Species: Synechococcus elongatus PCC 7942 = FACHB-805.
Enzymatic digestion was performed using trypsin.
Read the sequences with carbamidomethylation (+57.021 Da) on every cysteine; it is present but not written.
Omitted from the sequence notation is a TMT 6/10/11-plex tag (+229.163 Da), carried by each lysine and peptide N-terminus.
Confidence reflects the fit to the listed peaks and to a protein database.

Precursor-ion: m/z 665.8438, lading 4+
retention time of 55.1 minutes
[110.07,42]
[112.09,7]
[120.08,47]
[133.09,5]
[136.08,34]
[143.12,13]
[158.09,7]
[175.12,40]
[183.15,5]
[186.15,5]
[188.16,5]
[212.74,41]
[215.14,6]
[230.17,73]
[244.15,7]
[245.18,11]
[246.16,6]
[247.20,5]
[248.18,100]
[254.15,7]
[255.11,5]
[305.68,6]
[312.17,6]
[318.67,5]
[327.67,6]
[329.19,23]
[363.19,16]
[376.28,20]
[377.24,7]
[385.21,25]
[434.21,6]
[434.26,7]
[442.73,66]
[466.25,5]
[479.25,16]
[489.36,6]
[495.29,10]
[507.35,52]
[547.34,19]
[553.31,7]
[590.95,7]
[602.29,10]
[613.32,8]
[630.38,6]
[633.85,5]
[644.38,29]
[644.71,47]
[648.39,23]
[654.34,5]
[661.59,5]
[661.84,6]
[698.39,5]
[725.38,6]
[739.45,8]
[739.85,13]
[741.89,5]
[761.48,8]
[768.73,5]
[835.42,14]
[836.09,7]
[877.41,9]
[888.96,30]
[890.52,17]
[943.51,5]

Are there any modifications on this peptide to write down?
Negative.

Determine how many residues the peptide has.
It contains 20 residues.

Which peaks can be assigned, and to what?
- cleaved tag, 230.17
- y7 2+, 442.73
- imm(F), 120.08
- imm(H), 110.07
- y1, 175.12
- b13 2+, 888.96
- y6 2+, 385.21
- y3, 329.19
- b4, 648.39
- b3, 547.34
- b6, 890.52
- y12-NH3 2+, 739.85
- y14-NH3 2+, 877.41
- b5, 761.48
- y5, 613.32
- imm(R-NH3), 112.09
- y14 3+, 590.95
- b2, 434.26
- y1-NH3, 158.09
- b1, 377.24
- y3-NH3, 312.17
- y7-NH3 2+, 434.21
- b4-H2O, 630.38
- parent-NH3 4+ M+1, 661.84
- y4, 466.25
- parent-NH3 4+, 661.59

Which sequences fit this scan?
FGLTIEFQPDRQDDRFHPGR (prob. 99%)